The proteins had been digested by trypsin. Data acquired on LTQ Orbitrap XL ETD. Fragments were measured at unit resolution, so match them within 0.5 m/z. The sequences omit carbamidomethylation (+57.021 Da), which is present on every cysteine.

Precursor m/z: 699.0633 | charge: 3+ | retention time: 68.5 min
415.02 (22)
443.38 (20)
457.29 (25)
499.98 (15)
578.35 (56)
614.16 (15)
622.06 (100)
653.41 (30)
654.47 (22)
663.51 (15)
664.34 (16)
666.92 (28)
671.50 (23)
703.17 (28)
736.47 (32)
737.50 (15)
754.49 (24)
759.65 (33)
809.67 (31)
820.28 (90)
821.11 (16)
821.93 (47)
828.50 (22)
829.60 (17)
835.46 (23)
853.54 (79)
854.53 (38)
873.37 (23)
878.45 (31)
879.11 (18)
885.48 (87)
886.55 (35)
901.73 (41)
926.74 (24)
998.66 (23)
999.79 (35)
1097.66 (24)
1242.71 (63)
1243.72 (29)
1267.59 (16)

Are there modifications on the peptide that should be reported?
Negative.

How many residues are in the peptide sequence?
19 residues in total.

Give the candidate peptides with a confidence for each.
PPVYPVTVPFLGHIVQFGK
Assignment confidence: very strong, 99%

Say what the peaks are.
415.02 = y7^2+ or y11^3+, 443.38 = y8^2+, 457.29 = b4, 499.98 = y9^2+, 578.35 = y5, 622.06 = y11^2+, 653.41 = b6, 666.92 = y18^3+, 671.50 = y12^2+, 703.17 = b13^2+, 736.47 = b7-18, 737.50 = b7-18 13C, 754.49 = b7, 759.65 = b14^2+, 820.28 = y15^2+, 828.50 = y7, 835.46 = b8-18, 853.54 = b8, 854.53 = b8 13C, 873.37 = b16^2+, 885.48 = y8, 886.55 = y8 13C, 901.73 = y16^2+, 998.66 = y9, 999.79 = y18^2+, 1097.66 = b10, 1242.71 = y11, 1243.72 = y11 13C

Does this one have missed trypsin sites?
The peptide contains none.

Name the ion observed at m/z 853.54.
The peak at m/z 853.54 is assigned to b8, which represents the first 8 residues (PPVYPVTV), charge 1+.